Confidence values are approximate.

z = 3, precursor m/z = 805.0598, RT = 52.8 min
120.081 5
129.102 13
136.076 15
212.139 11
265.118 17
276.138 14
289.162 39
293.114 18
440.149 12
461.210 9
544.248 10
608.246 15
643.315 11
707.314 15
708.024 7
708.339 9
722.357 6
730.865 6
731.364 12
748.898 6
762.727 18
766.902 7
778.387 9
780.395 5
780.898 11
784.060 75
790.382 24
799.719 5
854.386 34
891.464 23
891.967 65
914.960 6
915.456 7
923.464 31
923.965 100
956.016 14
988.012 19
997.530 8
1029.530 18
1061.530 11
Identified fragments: imm(F) 120.081, imm(Y) 136.076, a(2) 265.118, y(2) 289.162, b(2) 293.114, b(3) 440.149, y(4) 461.210, y(5)-CH4SO 544.248, y(5) 608.246, y(6)-CH4SO 643.315, y(6) 707.314, b(12)-NH3²⁺ 722.357, b(12)²⁺ 730.865, b(6) 778.387, b(13)²⁺ 780.395, y(7)-CH4SO 790.382, y(7) 854.386, y(16)-CH4SO²⁺ 891.464, y(16)-NH3²⁺ 914.960, y(16)-NH3²⁺+i 915.456, y(16)²⁺ 923.464
Likeliest peptide: YEM[Oxidation]KPIRVPENSVFVM[Oxidation]GDNR
Estimated probability: 0.99
Alternatives: none
Precursor mass error: +0.4 ppm; Bonds covered: 10 of 19; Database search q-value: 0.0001; Stretches of unproven order: Y1-E2, P5-I6, R7-S12, G17-D18, N19-R20

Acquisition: Sample species: Lathyrus oleraceus. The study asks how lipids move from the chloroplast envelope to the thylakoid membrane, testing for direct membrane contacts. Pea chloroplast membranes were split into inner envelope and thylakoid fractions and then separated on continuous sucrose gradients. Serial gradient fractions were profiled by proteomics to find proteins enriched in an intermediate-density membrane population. Sample conditions: material: chloroplast membrane fraction; extract: sucrose gradient membrane fraction, in-gel tryptic digest. The peptides result from digestion with trypsin. Measurements were performed with Orbitrap Eclipse as the instrument.